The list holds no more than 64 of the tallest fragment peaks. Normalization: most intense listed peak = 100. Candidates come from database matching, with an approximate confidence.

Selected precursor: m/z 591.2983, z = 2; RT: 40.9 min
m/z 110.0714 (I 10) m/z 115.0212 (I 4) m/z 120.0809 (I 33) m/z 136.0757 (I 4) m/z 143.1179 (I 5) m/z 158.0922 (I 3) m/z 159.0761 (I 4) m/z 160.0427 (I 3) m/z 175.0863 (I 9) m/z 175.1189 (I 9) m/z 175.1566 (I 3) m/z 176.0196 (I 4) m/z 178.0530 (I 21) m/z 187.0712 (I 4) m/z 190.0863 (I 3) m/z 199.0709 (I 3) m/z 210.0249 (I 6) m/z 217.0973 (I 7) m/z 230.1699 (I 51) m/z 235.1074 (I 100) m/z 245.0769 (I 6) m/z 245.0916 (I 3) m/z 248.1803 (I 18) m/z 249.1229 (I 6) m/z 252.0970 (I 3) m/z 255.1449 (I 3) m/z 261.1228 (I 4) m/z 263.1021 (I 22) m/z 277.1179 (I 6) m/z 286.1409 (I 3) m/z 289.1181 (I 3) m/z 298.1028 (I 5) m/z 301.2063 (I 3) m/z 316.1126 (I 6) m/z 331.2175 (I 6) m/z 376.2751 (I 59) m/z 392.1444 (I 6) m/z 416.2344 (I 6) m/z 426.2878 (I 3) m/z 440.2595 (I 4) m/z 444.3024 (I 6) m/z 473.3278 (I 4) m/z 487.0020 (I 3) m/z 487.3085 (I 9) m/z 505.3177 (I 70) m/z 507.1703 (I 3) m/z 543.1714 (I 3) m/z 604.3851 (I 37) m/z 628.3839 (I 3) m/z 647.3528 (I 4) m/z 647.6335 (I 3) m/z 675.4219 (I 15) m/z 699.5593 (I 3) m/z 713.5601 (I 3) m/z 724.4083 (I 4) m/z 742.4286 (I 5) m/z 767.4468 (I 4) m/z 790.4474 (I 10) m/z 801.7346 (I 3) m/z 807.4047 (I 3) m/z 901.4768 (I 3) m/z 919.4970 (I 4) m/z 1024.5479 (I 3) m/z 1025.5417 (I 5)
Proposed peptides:
  DFEDAVEK(tmt), probability 99%
Monoisotopic mass: 1180.5815 Da
Error: +0.5 ppm
Share of listed intensity explained: 69%
Cleavages seen: 6 of 7
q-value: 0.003
Neutral mass: 1180.582 Da
Stretches of unproven order: D1-F2
Peaks accounted for:
  120.0809 imm. F
  159.0761 int. DA-CO
  187.0712 int. DA
  230.1699 tag ion
  235.1074 a2
  245.0769 int. ED
  245.0916 b2-H2O
  249.1229 int. FE-CO
  263.1021 b2
  277.1179 int. FE
  286.1409 int. DAV
  298.1028 int. EDA-H2O
  316.1126 int. EDA
  376.2751 y1
  392.1444 b3
  487.3085 y2-H2O
  505.3177 y2
  507.1703 b4
  604.3851 y3
  675.4219 y4
  790.4474 y5
  901.4768 y6-H2O
  919.4970 y6

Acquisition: The sample was digested using trypsin.